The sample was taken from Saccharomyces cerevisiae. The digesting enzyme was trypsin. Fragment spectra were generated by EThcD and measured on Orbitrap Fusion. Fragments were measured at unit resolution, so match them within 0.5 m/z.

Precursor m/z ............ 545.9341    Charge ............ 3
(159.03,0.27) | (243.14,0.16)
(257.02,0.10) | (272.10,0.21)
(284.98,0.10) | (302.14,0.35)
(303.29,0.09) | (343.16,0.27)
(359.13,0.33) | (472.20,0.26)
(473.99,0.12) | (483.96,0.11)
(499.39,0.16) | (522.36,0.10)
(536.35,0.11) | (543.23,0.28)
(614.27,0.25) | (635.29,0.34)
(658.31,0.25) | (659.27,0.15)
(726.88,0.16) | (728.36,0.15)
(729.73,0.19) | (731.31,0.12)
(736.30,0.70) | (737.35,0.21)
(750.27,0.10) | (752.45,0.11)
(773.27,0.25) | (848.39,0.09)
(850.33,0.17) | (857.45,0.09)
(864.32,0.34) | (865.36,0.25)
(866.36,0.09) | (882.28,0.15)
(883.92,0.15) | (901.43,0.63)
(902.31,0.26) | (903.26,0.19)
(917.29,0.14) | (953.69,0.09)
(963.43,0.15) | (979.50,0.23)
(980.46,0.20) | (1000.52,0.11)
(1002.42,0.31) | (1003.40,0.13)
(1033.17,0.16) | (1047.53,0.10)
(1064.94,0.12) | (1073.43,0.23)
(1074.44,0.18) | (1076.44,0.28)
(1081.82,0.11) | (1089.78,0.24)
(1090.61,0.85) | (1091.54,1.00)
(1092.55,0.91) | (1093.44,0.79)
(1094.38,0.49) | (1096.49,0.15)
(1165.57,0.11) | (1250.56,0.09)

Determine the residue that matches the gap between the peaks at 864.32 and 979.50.
That is a gap of 115.18, so it matches aspartate (D) (residue mass 115.03).

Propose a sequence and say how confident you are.
FHGIYTQDDRDIR - 99%

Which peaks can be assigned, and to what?
* 159.03 = z1+
* 257.02 = a2+
* 272.10 = z2+
* 302.14 = c2+
* 359.13 = c3+
* 472.20 = c4+
* 543.23 = z4+
* 635.29 = c5+
* 658.31 = z5+
* 731.31 = b12++
* 736.30 = c6+
* 773.27 = z6+
* 864.32 = c7+
* 901.43 = z7+
* 917.29 = y7+
* 979.50 = c8+
* 1002.42 = z8+
* 1165.57 = z9+
* 1250.56 = c10+

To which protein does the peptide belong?
Sulfite reductase [NADPH] subunit beta (MET5, P47169), residues 886 to 898.